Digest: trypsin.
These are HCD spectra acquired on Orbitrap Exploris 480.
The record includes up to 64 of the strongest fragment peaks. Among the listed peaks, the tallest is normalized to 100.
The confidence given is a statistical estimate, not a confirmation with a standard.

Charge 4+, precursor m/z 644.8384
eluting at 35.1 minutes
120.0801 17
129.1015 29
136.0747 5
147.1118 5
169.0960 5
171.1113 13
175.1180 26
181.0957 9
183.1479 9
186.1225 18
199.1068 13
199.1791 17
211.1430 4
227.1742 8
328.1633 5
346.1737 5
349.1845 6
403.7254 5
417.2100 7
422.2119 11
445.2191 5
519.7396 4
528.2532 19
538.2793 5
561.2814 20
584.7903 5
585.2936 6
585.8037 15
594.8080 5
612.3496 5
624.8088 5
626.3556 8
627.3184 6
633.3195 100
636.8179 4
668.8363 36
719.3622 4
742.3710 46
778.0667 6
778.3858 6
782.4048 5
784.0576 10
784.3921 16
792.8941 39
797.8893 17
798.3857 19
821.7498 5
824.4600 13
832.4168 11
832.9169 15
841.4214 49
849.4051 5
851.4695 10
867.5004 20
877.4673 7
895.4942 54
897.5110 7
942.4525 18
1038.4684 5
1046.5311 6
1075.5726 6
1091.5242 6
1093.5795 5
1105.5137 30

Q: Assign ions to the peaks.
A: imm F at 120.08 | imm Y at 136.07 | int(AP) at 169.10 | int(PT-28) at 171.11 | y1 at 175.12 | int(PT-18) at 181.10 | int(PI-28) at 183.15 | int(PT) at 199.11 | a2 at 199.18 | int(PI) at 211.14 | b2 at 227.17 | int(PTF-18) at 328.16 | int(PTF) at 346.17 | b7-18^2+ at 403.73 | int(APTF) at 417.21 | y6^2+ at 422.21 | y8-17^2+ at 519.74 | y8^2+ at 528.25 | y14^3+ at 561.28 | y9^2+ at 584.79 | y9^2+ M+1 at 585.29 | y10-17^2+ at 624.81 | b5 at 626.36 | y10^2+ at 633.32 | y11^2+ at 668.84 | y12^2+ at 742.37 | y20^3+ at 784.06 | y20^3+ M+1 at 784.39 | y13^2+ at 792.89 | y21^3+ at 821.75 | b7 at 824.46 | y14-18^2+ at 832.42 | y14-18^2+ M+1 at 832.92 | y14^2+ at 841.42 | a8 at 867.50 | b8 at 895.49 | y8-17 at 1038.47 | b19^2+ at 1075.57

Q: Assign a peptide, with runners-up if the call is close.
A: LLNREPTAPTFAPIPDRPYHDR
How sure: 0.99